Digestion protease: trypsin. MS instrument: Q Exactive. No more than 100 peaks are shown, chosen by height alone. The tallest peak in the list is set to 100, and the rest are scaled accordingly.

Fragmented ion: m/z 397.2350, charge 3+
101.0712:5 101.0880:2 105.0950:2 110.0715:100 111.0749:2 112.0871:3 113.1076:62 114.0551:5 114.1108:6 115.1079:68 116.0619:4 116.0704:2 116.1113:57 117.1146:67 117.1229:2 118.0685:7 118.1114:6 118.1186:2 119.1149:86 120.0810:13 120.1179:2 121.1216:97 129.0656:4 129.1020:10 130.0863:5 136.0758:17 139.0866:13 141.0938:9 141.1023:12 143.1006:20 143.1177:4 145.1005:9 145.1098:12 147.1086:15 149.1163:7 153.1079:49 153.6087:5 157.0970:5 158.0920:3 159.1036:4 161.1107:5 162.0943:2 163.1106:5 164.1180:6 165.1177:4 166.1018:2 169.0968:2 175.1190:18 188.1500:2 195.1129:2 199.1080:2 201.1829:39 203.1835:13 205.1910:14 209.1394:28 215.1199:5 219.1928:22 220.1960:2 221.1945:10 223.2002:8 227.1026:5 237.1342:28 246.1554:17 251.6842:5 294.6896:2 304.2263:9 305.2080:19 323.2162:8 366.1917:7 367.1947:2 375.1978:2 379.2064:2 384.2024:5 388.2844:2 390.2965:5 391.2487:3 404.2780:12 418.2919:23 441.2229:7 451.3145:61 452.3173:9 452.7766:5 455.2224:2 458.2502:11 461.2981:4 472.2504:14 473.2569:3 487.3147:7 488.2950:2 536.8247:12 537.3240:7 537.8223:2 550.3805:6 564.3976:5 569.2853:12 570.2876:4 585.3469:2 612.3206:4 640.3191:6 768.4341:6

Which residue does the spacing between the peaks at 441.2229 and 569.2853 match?
The spacing comes out at 128.0624. That corresponds to glutamine (Q), residue mass 128.0586.

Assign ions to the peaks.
{"451.3145": "y1", "550.3805": "y2", "237.1342": "b2", "384.2024": "b3", "441.2229": "b4", "569.2853": "b5", "640.3191": "b6", "366.1917": "b3-H2O", "209.1394": "a2", "612.3206": "a6", "101.0712": "Imm-Q", "110.0715": "Imm-H", "113.1076": "reporter ion", "114.1108": "reporter ion", "115.1079": "reporter ion", "116.1113": "reporter ion", "117.1146": "reporter ion", "117.1229": "reporter ion", "118.1114": "reporter ion", "118.1186": "reporter ion", "119.1149": "reporter ion", "120.1179": "reporter ion", "121.1216": "reporter ion", "111.0749": "Imm-H isotope", "367.1947": "b3-H2O isotope", "452.3173": "y1 isotope", "570.2876": "b5 isotope"}

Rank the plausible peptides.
{"HVFGQAVK(+304.21)": "90%"}

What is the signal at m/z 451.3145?
The peak at m/z 451.3145 belongs to y1, i.e. the last residue (K), charge 1+.